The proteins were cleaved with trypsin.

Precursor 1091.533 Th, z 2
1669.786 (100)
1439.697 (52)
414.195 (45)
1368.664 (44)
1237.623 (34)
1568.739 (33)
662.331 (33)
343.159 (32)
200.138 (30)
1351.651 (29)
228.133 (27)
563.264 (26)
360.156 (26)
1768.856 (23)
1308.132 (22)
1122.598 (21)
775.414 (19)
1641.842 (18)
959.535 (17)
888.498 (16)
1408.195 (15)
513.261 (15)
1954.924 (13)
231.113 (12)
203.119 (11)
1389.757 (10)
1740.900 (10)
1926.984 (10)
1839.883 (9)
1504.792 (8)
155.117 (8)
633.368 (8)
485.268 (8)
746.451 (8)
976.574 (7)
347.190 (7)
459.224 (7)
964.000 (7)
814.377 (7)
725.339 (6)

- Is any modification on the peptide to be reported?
  No modification to report.

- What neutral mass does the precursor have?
  2181.051 Da, calculated as (m/z − 1.00728) × 2.

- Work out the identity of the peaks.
  m/z 200.138: a2
m/z 228.133: b2
m/z 343.159: b3
m/z 347.190: y3
m/z 414.195: b4
m/z 485.268: a5
m/z 513.261: b5
m/z 563.264: y5
m/z 662.331: y6
m/z 725.339: b7-H2O
m/z 775.414: y7
m/z 888.498: y8
m/z 959.535: y9
m/z 1122.598: y10
m/z 1237.623: y11
m/z 1368.664: y12
m/z 1439.697: y13
m/z 1568.739: y14
m/z 1669.786: y15
m/z 1768.856: y16
m/z 1839.883: y17
m/z 1954.924: y18

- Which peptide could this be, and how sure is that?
  NIDAVTEAMDYALIVSEAEK (almost certain)

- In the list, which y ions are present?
  y3, y5, y6, y7, y8, y9, y10, y11, y12, y13, y14, y15, y16, y17 and y18.

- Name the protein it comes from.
  Alpha,alpha-trehalose-phosphate synthase [UDP-forming] 5 (TPS5, O23617), residues 498 to 517.

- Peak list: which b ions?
  b2, b3, b4 and b5.